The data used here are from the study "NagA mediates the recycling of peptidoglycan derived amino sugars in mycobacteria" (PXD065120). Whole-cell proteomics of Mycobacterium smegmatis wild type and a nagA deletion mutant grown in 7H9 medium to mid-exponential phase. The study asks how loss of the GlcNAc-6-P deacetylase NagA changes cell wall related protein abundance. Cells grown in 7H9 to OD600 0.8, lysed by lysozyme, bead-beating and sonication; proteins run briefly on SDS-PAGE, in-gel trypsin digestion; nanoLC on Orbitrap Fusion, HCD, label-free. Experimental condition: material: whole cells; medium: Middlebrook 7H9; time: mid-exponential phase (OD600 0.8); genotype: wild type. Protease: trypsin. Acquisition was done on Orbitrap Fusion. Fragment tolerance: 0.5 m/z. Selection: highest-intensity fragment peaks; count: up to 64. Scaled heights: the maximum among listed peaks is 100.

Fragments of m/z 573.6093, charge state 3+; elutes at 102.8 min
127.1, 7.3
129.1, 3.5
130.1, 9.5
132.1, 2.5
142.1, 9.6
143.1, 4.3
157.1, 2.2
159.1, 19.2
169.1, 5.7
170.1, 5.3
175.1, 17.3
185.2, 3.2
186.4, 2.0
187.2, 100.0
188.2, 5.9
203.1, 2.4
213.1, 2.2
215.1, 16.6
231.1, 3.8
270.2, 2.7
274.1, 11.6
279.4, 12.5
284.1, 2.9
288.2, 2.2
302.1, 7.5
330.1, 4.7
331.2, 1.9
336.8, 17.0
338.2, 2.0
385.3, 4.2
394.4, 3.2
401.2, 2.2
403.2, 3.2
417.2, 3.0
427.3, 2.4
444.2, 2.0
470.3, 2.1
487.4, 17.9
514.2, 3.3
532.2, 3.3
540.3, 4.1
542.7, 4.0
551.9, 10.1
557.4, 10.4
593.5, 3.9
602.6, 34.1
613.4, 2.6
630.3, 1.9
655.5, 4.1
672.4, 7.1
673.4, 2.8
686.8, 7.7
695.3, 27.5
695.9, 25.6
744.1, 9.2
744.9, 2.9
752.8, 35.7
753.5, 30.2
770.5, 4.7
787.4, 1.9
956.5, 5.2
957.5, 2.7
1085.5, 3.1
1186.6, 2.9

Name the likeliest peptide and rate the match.
- DVDWTEWDDLLRR (high)

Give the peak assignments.
m/z 159.1: imm W
m/z 175.1: y1
m/z 187.2: a2
m/z 215.1: b2
m/z 279.4: y4++
m/z 302.1: a3
m/z 330.1: b3
m/z 336.8: y5++
m/z 394.4: y6++
m/z 427.3: y3-NH3
m/z 444.2: y3
m/z 487.4: y7++
m/z 540.3: y4-NH3
m/z 551.9: y8++
m/z 557.4: y4
m/z 602.6: y9++
m/z 655.5: y5-NH3
m/z 672.4: y5
m/z 673.4: y5 M+1
m/z 744.1: y11-H2O++
m/z 752.8: y11++
m/z 787.4: y6